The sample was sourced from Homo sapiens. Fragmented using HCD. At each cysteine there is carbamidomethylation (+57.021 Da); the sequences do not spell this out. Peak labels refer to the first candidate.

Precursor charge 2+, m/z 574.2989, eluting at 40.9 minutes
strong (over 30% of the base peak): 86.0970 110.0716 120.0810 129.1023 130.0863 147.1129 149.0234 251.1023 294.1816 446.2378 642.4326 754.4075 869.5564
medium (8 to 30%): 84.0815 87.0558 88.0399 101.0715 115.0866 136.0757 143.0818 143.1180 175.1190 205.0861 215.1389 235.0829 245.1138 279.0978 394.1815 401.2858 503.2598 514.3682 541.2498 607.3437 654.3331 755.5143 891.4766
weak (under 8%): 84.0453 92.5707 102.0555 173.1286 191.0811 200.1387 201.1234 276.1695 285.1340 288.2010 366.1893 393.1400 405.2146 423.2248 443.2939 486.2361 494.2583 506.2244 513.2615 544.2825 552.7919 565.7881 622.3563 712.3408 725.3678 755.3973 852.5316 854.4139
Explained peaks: 84.0453 -> imm E-H2O, 84.0815 -> imm K-NH3, 86.0970 -> imm L/I, 87.0558 -> imm N, 102.0555 -> imm E, 110.0716 -> imm H, 115.0866 -> a1, 120.0810 -> imm F, 129.1023 -> y1-H2O, 130.0863 -> y1-NH3, 143.0818 -> b1, 147.1129 -> y1, 276.1695 -> y2-H2O, 285.1340 -> internal HF, 294.1816 -> y2, 366.1893 -> a3, 394.1815 -> b3, 405.2146 -> y3-H2O, 423.2248 -> y3, 446.2378 -> y7++, 494.2583 -> y4, 503.2598 -> y8++, 541.2498 -> b4, 565.7881 -> p-NH3++, 607.3437 -> y5, 654.3331 -> b5, 725.3678 -> b6, 754.4075 -> y6, 854.4139 -> b7, 891.4766 -> y7
Proposed sequence: (+43.01)-VNHFIAEFK (almost certain)
Monoisotopic mass: 1146.5822 Da | Matched intensity: 58% | Protein's organism: Homo sapiens | Neutral mass: 1146.583 Da | Stretches of unproven order: none